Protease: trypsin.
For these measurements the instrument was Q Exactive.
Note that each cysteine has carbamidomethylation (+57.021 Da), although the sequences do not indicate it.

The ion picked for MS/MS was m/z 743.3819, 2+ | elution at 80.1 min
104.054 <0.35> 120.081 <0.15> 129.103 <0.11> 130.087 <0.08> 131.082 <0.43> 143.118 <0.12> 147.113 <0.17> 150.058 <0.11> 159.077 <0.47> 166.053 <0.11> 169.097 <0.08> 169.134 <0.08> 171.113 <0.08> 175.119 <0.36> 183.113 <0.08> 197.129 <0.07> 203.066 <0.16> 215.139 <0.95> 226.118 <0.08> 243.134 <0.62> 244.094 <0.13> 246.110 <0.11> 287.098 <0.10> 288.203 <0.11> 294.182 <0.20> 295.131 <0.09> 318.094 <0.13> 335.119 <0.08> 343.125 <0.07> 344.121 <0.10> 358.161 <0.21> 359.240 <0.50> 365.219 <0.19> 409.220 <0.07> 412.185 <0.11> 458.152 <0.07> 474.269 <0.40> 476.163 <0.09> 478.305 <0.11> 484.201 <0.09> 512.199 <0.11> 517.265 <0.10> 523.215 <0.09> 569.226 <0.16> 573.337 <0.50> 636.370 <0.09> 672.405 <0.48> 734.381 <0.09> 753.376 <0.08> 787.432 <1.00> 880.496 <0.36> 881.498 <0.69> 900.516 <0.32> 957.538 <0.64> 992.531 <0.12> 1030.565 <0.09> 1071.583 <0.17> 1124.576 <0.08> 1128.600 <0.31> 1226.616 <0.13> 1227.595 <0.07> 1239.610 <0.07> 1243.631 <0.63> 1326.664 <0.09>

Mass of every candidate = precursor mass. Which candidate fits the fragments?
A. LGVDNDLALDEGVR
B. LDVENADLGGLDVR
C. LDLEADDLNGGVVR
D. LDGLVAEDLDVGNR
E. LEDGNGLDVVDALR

Which one? E, LEDGNGLDVVDALR.

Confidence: 0.99
Marked peaks: {"175.119": "y1", "288.203": "y2", "359.240": "y3", "474.269": "y4", "573.337": "y5", "672.405": "y6", "787.432": "y7", "900.516": "y8", "957.538": "y9", "1071.583": "y10", "1128.600": "y11", "1243.631": "y12", "243.134": "b2", "358.161": "b3", "512.199": "b5-NH3", "569.226": "b6-NH3", "215.139": "a2", "734.381": "prec-H2O++", "143.118": "int. GL-CO", "171.113": "int. GL", "287.098": "int. DGN", "344.121": "int. DGNG"}
Probable second peptide in the scan: SASDDQPFSALAFK (2+), giving y1 147.113, b2 159.077, b3 246.110, y2 294.182, y3 365.219, b5 476.163, y4 478.305, y6 636.370, y8 880.496